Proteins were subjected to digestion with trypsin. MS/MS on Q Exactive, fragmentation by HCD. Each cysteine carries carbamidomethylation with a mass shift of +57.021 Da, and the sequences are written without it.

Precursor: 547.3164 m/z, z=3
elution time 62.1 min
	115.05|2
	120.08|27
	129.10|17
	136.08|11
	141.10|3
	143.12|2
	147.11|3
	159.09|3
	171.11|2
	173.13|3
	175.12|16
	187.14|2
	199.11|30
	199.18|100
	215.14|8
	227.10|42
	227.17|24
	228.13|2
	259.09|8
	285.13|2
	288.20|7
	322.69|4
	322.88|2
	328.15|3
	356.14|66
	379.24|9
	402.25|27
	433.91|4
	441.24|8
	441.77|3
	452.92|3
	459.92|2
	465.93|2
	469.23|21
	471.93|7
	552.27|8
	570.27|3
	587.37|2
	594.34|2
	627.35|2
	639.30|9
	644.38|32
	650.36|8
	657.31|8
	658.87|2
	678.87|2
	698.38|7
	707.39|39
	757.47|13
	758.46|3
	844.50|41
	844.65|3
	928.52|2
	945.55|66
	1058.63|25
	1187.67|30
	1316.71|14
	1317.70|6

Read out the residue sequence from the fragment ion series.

The precursor is at m/z 547.3164, its charge is 3+, and its neutral mass is 1638.927 Da.

In the y series, reading runs from the C-terminus and begins at water plus a proton (19.018):
y1 175.12: +156.10 = R
y2 288.20: +113.08 = L/I
y3 402.25: +114.05 = N
y? 644.38: +242.13 = a gap that fits E + L/I, or K + N (order open)
y? 757.47: +113.09 = L/I
y? 844.50: +87.03 = S
y? 945.55: +101.05 = T
y? 1058.63: +113.08 = L/I
y? 1187.67: +129.04 = E
y? 1316.71: +129.04 = E
The gap from the last y ion to the whole peptide (MH+) is 323.22, which corresponds to an open gap

Partial sequence: [gap 323.22]EELTSL[gap 242.13]NLR. L = Leu or Ile.

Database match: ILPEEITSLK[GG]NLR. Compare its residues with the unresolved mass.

323.22 = ILP (calculated 323.221)
242.13 = K[GG] (calculated 242.138)
Calculated mass 1638.930 Da; observed 1638.927 Da.

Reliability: high, 99%
Peak annotations:
199.18 → a2
356.14 → int(PEE)
945.55 → y7
227.10 → int(PE)
844.50 → y6
707.39 → y11^2
644.38 → y4
199.11 → int(PE-CO)
1187.67 → y9
402.25 → y3
1058.63 → y8
227.17 → b2
469.23 → int(LPEE)
175.12 → y1
1316.71 → y10
757.47 → y5
379.24 → y5^2
657.31 → int(PEEITS)
259.09 → int(EE)
215.14 → int(IT)
698.38 → y11-H2O^2
288.20 → y2
471.93 → y11^3
322.69 → y4^2
570.27 → int(PEEIT)
594.34 → y9^2
627.35 → y4-NH3
658.87 → y10^2
228.13 → int(NL)
928.52 → y7-NH3
187.14 → int(IT-CO)